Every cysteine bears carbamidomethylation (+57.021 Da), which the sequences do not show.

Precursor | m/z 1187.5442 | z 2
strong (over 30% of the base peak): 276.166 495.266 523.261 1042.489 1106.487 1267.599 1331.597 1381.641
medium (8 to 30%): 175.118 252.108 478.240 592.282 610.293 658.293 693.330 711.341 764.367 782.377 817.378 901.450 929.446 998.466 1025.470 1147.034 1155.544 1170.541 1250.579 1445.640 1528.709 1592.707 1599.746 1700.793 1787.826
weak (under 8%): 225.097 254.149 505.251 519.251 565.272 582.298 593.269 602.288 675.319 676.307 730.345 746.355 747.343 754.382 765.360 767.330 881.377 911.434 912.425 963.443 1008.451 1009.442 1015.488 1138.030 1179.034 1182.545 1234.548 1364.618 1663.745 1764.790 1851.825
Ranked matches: {"ASLNHSTAFNPQPQSQM[Oxidation]QDTR": "very high, 99%"}
Elemental formula: C97H152N32O36S; Theoretical neutral mass: 2373.0768 Da; Precursor error: -1.2 ppm; Intensity explained: 88%; Bond coverage: 13 of 20; Taxon: Homo sapiens; Observed mass: 2373.074 Da
Matched peaks: y11-CH4SO = 1267.599, y9-CH4SO = 1042.489, y2 = 276.166, y11 = 1331.597, y9 = 1106.487, y12-CH4SO = 1381.641, a5 = 495.266, b5 = 523.261, y13-CH4SO = 1528.709, b6 = 610.293, b8 = 782.377, b9 = 929.446, y16-CH4SO = 1787.826, b7-H2O = 693.330, b8-H2O = 764.367, y14-CH4SO = 1599.746, y15-CH4SO = 1700.793, b7 = 711.341, b10-H2O = 1025.470, y12 = 1445.640, p-CH4SO^2 = 1155.544, y7-CH4SO = 817.378, b6-H2O = 592.282, b12-H2O = 1250.579, y1 = 175.118, NH internal = 252.108, y13 = 1592.707, a9 = 901.450, y10-CH4SO = 1170.541, y5-CH4SO = 602.288, y4 = 519.251, y7 = 881.377, b9-H2O = 911.434, HS internal = 225.097, a6 = 582.298, p-NH3^2 = 1179.034, b3-H2O = 254.149, b6-NH3 = 593.269, y14 = 1663.745, b9-NH3 = 912.425, a8 = 754.382, y16 = 1851.825, y15 = 1764.790, b5-H2O = 505.251, y6-CH4SO = 730.345, y8 = 1009.442, y10 = 1234.548

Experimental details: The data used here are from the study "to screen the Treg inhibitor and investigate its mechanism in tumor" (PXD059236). Taxonomy: Homo sapiens. The study repurposes the cardiac glycoside Lanatoside C (Lac) as an inhibitor of the FOXP3/RUNX1 complex in regulatory T cells. Lac causes proteasomal degradation of RUNX1. To find the E3 ligase responsible, HEK293T cells expressing tagged RUNX1 were treated with MG132 and Lac, and RUNX1 immunoprecipitates (with IgG control) were analysed by IP-MS in three biological replicates. Sample conditions: strain: HEK293T expressing RUNX1-Clu-Myc; genotype: overexpression of RUNX1-Clu-Myc; treatment: MG132 then Lanatoside C; dose: MG132 5 µM; time: MG132 1 h, then Lanatoside C 6 h. Cleavage enzyme: trypsin. Run on Orbitrap Fusion Lumos, fragmented with HCD.